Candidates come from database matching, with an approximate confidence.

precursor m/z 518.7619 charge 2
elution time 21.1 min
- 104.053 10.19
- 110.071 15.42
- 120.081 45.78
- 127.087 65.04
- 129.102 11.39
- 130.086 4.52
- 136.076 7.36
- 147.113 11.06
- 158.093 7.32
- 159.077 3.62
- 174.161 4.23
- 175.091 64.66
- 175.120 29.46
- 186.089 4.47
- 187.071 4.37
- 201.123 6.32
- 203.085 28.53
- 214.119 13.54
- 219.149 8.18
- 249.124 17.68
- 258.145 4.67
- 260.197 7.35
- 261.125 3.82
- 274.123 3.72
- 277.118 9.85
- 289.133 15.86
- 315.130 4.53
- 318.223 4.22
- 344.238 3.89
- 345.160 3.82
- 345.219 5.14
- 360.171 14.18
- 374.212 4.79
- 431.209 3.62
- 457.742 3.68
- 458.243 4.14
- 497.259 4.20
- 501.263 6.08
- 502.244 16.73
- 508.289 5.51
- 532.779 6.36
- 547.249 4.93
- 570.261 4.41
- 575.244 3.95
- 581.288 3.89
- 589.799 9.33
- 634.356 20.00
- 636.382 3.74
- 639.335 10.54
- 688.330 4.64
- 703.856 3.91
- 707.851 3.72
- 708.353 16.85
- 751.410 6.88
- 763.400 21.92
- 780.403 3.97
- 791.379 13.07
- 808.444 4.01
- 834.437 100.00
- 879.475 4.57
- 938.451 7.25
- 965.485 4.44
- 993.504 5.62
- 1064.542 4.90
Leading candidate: AMAENPYLK, 0.99
Modifications: none
Elemental formula: C46H73N11O14S
Precursor error: +3.2 ppm
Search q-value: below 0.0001
Protein: Peptidase S10 serine carboxypeptidase (Celly_3262, F0RF63)
Protein positions: 418-426
Observed mass: 1035.509 Da
Order taken from the database: N5-Y7
Peak assignments:
- 104.053 10.19 (immonium M)
- 110.071 15.42 (n/a)
- 120.081 45.78 (n/a)
- 127.087 65.04 (n/a)
- 129.102 11.39 (y1-H2O)
- 130.086 4.52 (y1-NH3)
- 136.076 7.36 (immonium Y)
- 147.113 11.06 (y1)
- 158.093 7.32 (n/a)
- 159.077 3.62 (n/a)
- 174.161 4.23 (n/a)
- 175.091 64.66 (a2)
- 175.120 29.46 (n/a)
- 186.089 4.47 (n/a)
- 187.071 4.37 (n/a)
- 201.123 6.32 (n/a)
- 203.085 28.53 (b2)
- 214.119 13.54 (n/a)
- 219.149 8.18 (n/a)
- 249.124 17.68 (n/a)
- 258.145 4.67 (n/a)
- 260.197 7.35 (y2)
- 261.125 3.82 (n/a)
- 274.123 3.72 (b3)
- 277.118 9.85 (n/a)
- 289.133 15.86 (n/a)
- 315.130 4.53 (AEN internal)
- 318.223 4.22 (n/a)
- 344.238 3.89 (n/a)
- 345.160 3.82 (n/a)
- 345.219 5.14 (n/a)
- 360.171 14.18 (n/a)
- 374.212 4.79 (n/a)
- 431.209 3.62 (n/a)
- 457.742 3.68 (n/a)
- 458.243 4.14 (n/a)
- 497.259 4.20 (n/a)
- 501.263 6.08 (n/a)
- 502.244 16.73 (n/a)
- 508.289 5.51 (n/a)
- 532.779 6.36 (n/a)
- 547.249 4.93 (n/a)
- 570.261 4.41 (n/a)
- 575.244 3.95 (n/a)
- 581.288 3.89 (n/a)
- 589.799 9.33 (n/a)
- 634.356 20.00 (y5)
- 636.382 3.74 (n/a)
- 639.335 10.54 (n/a)
- 688.330 4.64 (n/a)
- 703.856 3.91 (n/a)
- 707.851 3.72 (n/a)
- 708.353 16.85 (n/a)
- 751.410 6.88 (n/a)
- 763.400 21.92 (y6)
- 780.403 3.97 (n/a)
- 791.379 13.07 (n/a)
- 808.444 4.01 (n/a)
- 834.437 100.00 (y7)
- 879.475 4.57 (n/a)
- 938.451 7.25 (n/a)
- 965.485 4.44 (y8)
- 993.504 5.62 (n/a)
- 1064.542 4.90 (n/a)

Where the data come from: The study's record names Cellulophaga lytica and Pseudosulfitobacter pseudonitzschiae. Protease used: trypsin. Instrument: Orbitrap Exploris 480, HCD.